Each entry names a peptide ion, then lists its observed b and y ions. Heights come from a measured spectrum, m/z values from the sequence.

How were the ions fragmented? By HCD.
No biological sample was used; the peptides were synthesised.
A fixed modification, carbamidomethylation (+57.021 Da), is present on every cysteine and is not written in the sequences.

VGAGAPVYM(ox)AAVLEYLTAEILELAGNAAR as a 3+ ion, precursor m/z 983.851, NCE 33
157.097: 13 "b2"
175.119: 39 "y1"
228.134: 11 "b3"
246.156: 14 "y2"
285.156: 11 "b4"
317.193: 11 "y3"
356.193: 27 "b5"
431.236: 16 "y4"
453.246: 4 "b6"
488.258: 100 "y5"
552.314: 8 "b7"
559.295: 63 "y6"
672.379: 48 "y7"
715.377: 8 "b8"
801.421: 74 "y8"
914.505: 83 "y9"
933.450: 10 "b10"
1004.487: 32 "b11"
1027.589: 35 "y10"
1103.555: 42 "b12"
1156.632: 37 "y11"
1216.639: 13 "b13"
1227.669: 31 "y12"
1328.717: 36 "y13"
1345.682: 38 "b14"
1441.801: 6 "y14"
1508.745: 9 "b15"
1604.864: 4 "y15"
1621.829: 4 "b16"

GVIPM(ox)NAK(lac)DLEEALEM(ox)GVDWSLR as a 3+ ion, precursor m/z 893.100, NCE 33
157.097: 29 "b2"
175.119: 100 "y1"
270.181: 22 "b3"
288.203: 71 "y2"
375.235: 47 "y3"
561.314: 70 "y4"
676.341: 66 "y5"
775.410: 23 "y6"
832.431: 86 "y7"
979.467: 80 "y8"
1108.509: 67 "y9"

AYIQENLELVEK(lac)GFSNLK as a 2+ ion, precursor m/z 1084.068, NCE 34
147.113: 13 "y1"
235.108: 99 "b2"
260.197: 12 "y2"
348.192: 27 "b3"
374.240: 23 "y3"
461.272: 38 "y4"
476.250: 9 "b4"
605.293: 7 "b5"
608.340: 16 "y5"
665.362: 100 "y6"
832.420: 16 "b7"
865.478: 64 "y7"
961.463: 10 "b8"
994.520: 81 "y8"
1093.589: 60 "y9"
1206.673: 56 "y10"
1335.715: 62 "y11"
1448.800: 22 "y12"
1562.842: 23 "y13"
1691.885: 22 "y14"

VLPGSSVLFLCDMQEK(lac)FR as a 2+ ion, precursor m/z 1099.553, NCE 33
175.119: 48 "y1"
213.160: 35 "b2"
310.213: 3 "b3"
322.187: 26 "y2"
454.266: 4 "b5"
522.303: 34 "y3"
541.298: 50 "b6"
640.366: 10 "b7"
651.346: 24 "y4"
779.405: 25 "y5"
900.519: 6 "b9"
910.445: 100 "y6"
938.963: 100 "b16^2+"
1025.472: 55 "y7"
1888.893: 10 "y15"

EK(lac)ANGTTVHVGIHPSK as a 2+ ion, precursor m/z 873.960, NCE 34
147.113: 7 "y1"
234.145: 8 "y2"
330.166: 16 "b2"
331.198: 50 "y3"
401.203: 9 "b3"
468.257: 9 "y4"
638.362: 20 "y6"
709.381: 5 "y14^2+"
737.430: 10 "y7"
874.489: 100 "y8"
973.558: 7 "y9"
1010.490: 7 "b9"
1074.605: 8 "y10"
1109.559: 5 "b10"
1166.580: 3 "b11"
1175.653: 5 "y11"
1232.675: 12 "y12"
1279.664: 4 "b12"
1346.718: 11 "y13"
1416.723: 6 "b13"
1417.755: 23 "y14"

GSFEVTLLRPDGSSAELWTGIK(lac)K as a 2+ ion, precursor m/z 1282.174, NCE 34
147.113: 11 "y1"
347.229: 100 "y2"
421.172: 12 "b4"
517.334: 26 "y4"
618.382: 28 "y5"
804.461: 11 "y6"
1003.557: 25 "b9"
1215.637: 35 "b11"
1646.802: 17 "b16"
1759.886: 16 "b17"

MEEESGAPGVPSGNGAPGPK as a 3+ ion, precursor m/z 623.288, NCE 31
147.113: 21 "y1"
235.142: 2 "y5^2+"
244.166: 50 "y2"
261.090: 25 "b2"
301.187: 13 "y3"
349.185: 6 "y8^2+"
390.133: 20 "b3"
398.240: 100 "y4"
441.227: 6 "y10^2+"
469.277: 10 "y5"
519.176: 15 "b4"
526.298: 47 "y6"
606.208: 8 "b5"
663.229: 10 "b6"
675.344: 1 "y16^2+"
734.266: 38 "b7"
831.319: 3 "b8"
888.340: 31 "b9"
987.409: 11 "b10"

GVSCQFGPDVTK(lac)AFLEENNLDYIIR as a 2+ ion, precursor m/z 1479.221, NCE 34
157.097: 13 "b2"
175.119: 51 "y1"
244.129: 11 "b3"
288.203: 30 "y2"
401.287: 19 "y3"
564.350: 100 "y4"
679.377: 19 "y5"
736.308: 12 "b7"
792.461: 11 "y6"
906.504: 15 "y7"
1020.547: 24 "y8"
1149.590: 35 "y9"
1278.632: 36 "y10"
1391.717: 34 "y11"
1538.785: 39 "y12"
1609.822: 30 "y13"
1809.938: 9 "y14"
1910.986: 13 "y15"

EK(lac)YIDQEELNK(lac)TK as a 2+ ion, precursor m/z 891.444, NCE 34
147.113: 36 "y1"
248.160: 16 "y2"
330.166: 100 "b2"
448.277: 29 "y3"
493.229: 50 "b3"
562.320: 42 "y4"
675.404: 34 "y5"
804.446: 30 "y6"
933.489: 43 "y7"
1061.547: 27 "y8"
1176.574: 90 "y9"
1289.658: 48 "y10"
1452.722: 45 "y11"

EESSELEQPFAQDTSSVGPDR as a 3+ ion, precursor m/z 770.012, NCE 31
175.119: 40 "y1"
194.103: 2 "y3^2+"
259.092: 17 "b2"
272.148: 4 "y5^2+"
290.146: 1 "y2"
346.124: 7 "b3"
359.180: 1 "y7^2+"
387.199: 19 "y3"
409.704: 1 "y8^2+"
433.157: 4 "b4"
444.220: 100 "y4"
531.247: 4 "y10^2+"
543.289: 23 "y5"
562.199: 12 "b5"
566.765: 1 "y11^2+"
630.321: 25 "y6"
675.283: 21 "b6"
688.826: 37 "y13^2+"
717.353: 38 "y7"
752.855: 1 "y14^2+"
804.326: 13 "b7"
818.400: 33 "y8"
932.384: 22 "b8"
933.427: 47 "y9"
938.440: 1 "y17^2+"
1029.437: 3 "b9"
1061.486: 33 "y10"
1132.523: 33 "y11"
1176.505: 1 "b10"
1247.543: 3 "b11"
1279.591: 9 "y12"
1375.601: 1 "b12"
1376.644: 12 "y13"
1490.628: 1 "b13"
1504.703: 1 "y14"
1678.708: 1 "b15"

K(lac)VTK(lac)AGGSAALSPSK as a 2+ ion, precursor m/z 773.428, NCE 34
147.113: 17 "y1"
234.145: 12 "y2"
300.192: 44 "b2"
331.198: 63 "y3"
401.239: 38 "b3"
418.230: 52 "y4"
531.314: 17 "y5"
601.356: 6 "b4"
602.351: 13 "y6"
623.836: 6 "y13^2+"
672.393: 5 "b5"
673.388: 8 "y7"
817.441: 12 "y9"
874.463: 80 "y10"
945.500: 100 "y11"
1145.616: 30 "y12"
1246.664: 82 "y13"
1345.732: 10 "y14"